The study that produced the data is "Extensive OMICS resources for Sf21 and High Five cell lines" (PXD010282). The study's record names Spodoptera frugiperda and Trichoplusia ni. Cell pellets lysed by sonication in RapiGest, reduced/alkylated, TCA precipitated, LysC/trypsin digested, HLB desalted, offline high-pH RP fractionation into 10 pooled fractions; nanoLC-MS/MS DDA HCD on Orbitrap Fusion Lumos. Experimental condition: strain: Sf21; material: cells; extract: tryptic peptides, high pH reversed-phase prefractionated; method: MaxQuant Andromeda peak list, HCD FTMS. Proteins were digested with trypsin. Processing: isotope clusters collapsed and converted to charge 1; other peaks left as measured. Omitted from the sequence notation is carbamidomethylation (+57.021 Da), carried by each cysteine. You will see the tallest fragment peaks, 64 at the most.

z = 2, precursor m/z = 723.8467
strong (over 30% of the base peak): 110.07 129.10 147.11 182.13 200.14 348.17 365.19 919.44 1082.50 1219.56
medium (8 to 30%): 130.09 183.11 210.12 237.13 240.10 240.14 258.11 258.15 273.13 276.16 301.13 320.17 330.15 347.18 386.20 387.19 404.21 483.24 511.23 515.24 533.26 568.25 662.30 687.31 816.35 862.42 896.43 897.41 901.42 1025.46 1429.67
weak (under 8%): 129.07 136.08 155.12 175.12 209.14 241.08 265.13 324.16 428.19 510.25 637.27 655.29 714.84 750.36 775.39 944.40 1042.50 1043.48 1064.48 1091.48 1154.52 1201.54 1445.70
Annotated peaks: 147.11 y1 +K, 276.16 y2 +E, 404.21 y3 +Q, 533.26 y4 +E, 662.30 y5 +E, 775.39 y6 +L, 862.42 y7 +S, 919.44 y8 +G, 1082.50 y9 +Y, 1219.56 y10 +H, 365.19 b3 +QVH, 1043.48 b9, 129.10 y1-H2O, 130.09 y1-NH3, 258.15 y2-H2O, 386.20 y3-H2O, 387.19 y3-NH3, 515.24 y4-H2O, 901.42 y8-H2O, 1064.48 y9-H2O, 1201.54 y10-H2O, 210.12 b2-H2O, 347.18 b3-H2O, 348.17 b3-NH3, 510.25 b4-H2O, 511.23 b4-NH3, 568.25 b5-NH3, 655.29 b6-NH3, 896.43 b8-H2O, 897.41 b8-NH3, 1154.52 b10-NH3, 200.14 a2, 714.84 precursor-H2O^2+, 209.14 int VH-CO, 237.13 int VH, 240.10 int EQ-H2O, 258.11 int EQ, 273.13 int HY-CO, 301.13 int HY, 110.07 immonium H, 136.08 immonium Y
Ranked matches:
- QVHYGSLEEQEK (confident, 99%)
Elemental formula: C62H95N17O23
Theoretical neutral mass: 1445.6787 Da
Precursor mass error: +0.1 ppm
Intensity explained: 79%
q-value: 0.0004
Observed mass: 1445.679 Da